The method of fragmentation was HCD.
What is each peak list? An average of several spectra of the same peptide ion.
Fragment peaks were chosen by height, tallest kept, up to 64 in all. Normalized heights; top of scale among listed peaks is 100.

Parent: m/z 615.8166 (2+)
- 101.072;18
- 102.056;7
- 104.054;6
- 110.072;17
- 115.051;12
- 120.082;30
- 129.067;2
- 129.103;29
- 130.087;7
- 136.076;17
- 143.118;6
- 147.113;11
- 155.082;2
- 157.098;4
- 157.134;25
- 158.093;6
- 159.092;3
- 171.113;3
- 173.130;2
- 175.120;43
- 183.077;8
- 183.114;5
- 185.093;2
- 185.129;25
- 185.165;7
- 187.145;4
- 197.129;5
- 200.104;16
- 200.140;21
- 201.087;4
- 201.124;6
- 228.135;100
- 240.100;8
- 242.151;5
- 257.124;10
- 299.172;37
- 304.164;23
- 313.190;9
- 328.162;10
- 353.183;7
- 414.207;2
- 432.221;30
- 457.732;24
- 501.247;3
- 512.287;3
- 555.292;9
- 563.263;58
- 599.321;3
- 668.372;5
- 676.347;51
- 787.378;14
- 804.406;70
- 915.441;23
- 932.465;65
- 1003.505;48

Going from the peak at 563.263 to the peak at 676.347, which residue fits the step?
Peak-to-peak difference 113.084; matches leucine or isoleucine (L/I), residue mass 113.084.

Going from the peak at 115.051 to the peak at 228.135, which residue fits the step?
The interval measures 113.084 and matches leucine or isoleucine (L/I), residue mass 113.084.

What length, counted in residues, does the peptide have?
Peptide length = 10 residues.

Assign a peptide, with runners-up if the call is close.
{"[+43.0058]-ALAQQLMQER": 0.99}

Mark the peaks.
y1 at 175.120; y2 at 304.164; y3 at 432.221; y4 at 563.263; y5 at 676.347; y6 at 804.406; y7 at 932.465; y8 at 1003.505; b1 at 115.051; b2 at 228.135; b3 at 299.172; b5 at 555.292; b6 at 668.372; y1-NH3 at 158.093; y3-H2O at 414.207; y6-NH3 at 787.378; y7-NH3 at 915.441; y7-H2O^2+ at 457.732; a2 at 200.140; int(LA-CO) at 157.134; int(LA) at 185.129; int(AQ) at 200.104; int(QL) at 242.151; int(QQ) at 257.124; int(LAQ) at 313.190; int(AQQ) at 328.162; int(QQLM) at 501.247; immonium Q at 101.072; immonium E at 102.056; immonium M at 104.054